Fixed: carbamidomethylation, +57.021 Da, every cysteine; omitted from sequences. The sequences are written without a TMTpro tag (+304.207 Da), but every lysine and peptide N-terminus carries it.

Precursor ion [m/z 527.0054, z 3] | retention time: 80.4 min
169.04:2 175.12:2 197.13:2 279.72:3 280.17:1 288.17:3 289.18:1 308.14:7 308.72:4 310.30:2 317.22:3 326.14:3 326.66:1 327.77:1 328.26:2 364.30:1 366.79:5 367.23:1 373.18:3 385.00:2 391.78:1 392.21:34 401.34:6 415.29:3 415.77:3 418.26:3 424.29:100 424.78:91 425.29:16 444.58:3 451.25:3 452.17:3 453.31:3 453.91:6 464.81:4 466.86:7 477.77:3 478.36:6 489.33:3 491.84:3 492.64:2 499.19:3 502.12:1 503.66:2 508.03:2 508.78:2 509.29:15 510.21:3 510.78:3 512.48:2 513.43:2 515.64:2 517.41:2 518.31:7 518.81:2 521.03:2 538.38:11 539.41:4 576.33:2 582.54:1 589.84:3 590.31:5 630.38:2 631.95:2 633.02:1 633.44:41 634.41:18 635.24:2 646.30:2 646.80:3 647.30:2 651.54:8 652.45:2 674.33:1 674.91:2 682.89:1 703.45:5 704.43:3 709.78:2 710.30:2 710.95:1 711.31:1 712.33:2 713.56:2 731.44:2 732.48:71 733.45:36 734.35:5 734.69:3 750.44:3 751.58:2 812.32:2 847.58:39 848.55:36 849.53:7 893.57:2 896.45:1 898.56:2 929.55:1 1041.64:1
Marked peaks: y2 = 288.17, y3 = 401.34, y4 = 538.38, y5 = 651.54, y6 = 750.44, y7 = 847.58, y7++ = 424.29, b1 = 418.26, b2 = 489.33, b4 = 633.44, b5 = 732.48, y4 isotope = 539.41, y5 isotope = 652.45, b5 isotope = 733.45
Best hit: LASGVPVIHLIR
Chance of being right: 0.99
PTMs: only the fixed ones
Elemental formula: C67[13C]7H128N18[15N]2O17
Monoisotopic mass: 1577.9942 Da
Bonds covered: 9 of 11
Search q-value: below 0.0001
Source protein: Transcriptional regulator KorSA, GntR family (KY5_4216, A0A291QCN2)
Protein positions: 220-231
Taxon: Streptomyces formicae
Measured neutral mass: 1577.994 Da

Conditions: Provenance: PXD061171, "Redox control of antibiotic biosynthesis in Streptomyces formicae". Taxonomy: Streptomyces formicae. The digest was prepared with trypsin. Instrument: Orbitrap Eclipse; fragmentation: CID. Fragments were measured at unit resolution, so match them within 0.5 m/z.